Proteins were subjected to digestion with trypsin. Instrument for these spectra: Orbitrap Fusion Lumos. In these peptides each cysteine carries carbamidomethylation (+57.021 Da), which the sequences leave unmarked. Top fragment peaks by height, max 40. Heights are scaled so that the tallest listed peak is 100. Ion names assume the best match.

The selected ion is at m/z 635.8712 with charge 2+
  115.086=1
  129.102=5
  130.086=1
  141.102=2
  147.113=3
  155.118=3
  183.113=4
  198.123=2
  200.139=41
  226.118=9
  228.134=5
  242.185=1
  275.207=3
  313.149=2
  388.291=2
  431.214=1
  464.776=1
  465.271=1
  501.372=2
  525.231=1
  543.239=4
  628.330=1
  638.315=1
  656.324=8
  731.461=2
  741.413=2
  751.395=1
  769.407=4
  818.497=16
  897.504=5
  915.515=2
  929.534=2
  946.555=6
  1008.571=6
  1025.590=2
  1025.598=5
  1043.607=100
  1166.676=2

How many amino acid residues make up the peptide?
It contains 11 residues.

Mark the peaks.
y1 +K (147.113), y2 +K (275.207), y3 +L (388.291), y4 +I (501.372), y6 +TE (731.461), y7 +S (818.497), y8 +Q (946.555), y9 +P (1043.607), b2 +NI (228.134), y1-H2O (129.102), y1-NH3 (130.086), y8-NH3 (929.534), y8-H2O++ (464.776), y8-NH3++ (465.271), y9-H2O (1025.598), a2 (200.139), internal PQ-CO (198.123), internal PQ (226.118), internal LK (242.185), internal PQS (313.149), internal STEI (431.214), internal PQSTE (543.239), internal PQSTEI (656.324)

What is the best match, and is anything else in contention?
NIPQSTEILKK (very high)

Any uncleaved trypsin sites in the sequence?
missed=1; after K10.

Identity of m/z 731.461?
The peak at m/z 731.461 is assigned to y6, which represents the last 6 residues (TEILKK), charge 1+.

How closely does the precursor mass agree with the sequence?
Against the calculated m/z of 635.8719, the error is -1.1 ppm.